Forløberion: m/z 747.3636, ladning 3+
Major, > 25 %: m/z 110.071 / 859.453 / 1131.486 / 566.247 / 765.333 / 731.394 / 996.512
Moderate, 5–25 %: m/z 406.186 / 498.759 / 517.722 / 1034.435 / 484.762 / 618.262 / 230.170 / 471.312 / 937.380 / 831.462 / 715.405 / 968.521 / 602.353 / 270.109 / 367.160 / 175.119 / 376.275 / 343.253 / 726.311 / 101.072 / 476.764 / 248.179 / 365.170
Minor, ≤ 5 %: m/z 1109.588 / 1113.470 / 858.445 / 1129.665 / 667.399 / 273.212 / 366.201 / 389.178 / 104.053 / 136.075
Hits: {"(tmt)-IQMEQHIPPGDFPDC(cam)AR": "99%"}
Modified residues: a TMT 6/10/11-plex tag on the N-terminus and carbamidomethylation on C15
Chemical formula: C94[13C]4H151N26[15N]O29S2
Precursor mass error: -1.2 ppm
Matched intensity: 87%
Bond coverage: 13 of 16
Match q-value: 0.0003
Species: Gallus gallus
Order not fixed by the main ion series: G10-D11, P13-D14, C15-A16
Peaks accounted for: 175.119 [y1] | 406.186 [y3] | 618.262 [y5] | 765.333 [y6] | 937.380 [y8] | 1034.435 [y9] | 517.722 [y9++] | 1131.486 [y10] | 566.247 [y10++] | 343.253 [b1] | 471.312 [b2] | 602.353 [b3] | 731.394 [b4] | 859.453 [b5] | 996.512 [b6] | 498.759 [b6++] | 1109.588 [b7] | 1113.470 [y10-H2O] | 831.462 [a5] | 968.521 [a6] | 270.109 [int(PGD)] | 367.160 [int(PPGD)] | 101.072 [immonium Q] | 104.053 [immonium M] | 110.071 [immonium H] | 230.170 [cleaved tag]

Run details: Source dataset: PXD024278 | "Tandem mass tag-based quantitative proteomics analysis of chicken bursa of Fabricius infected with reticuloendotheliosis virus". The sample originates from Gallus gallus. Recorded for this sample: strain: specific-pathogen-free chicken; material: bursa of Fabricius; fraction: 8. Proteins were cut into peptides with trypsin. Instrument = Q Exactive Plus; fragmentation = HCD.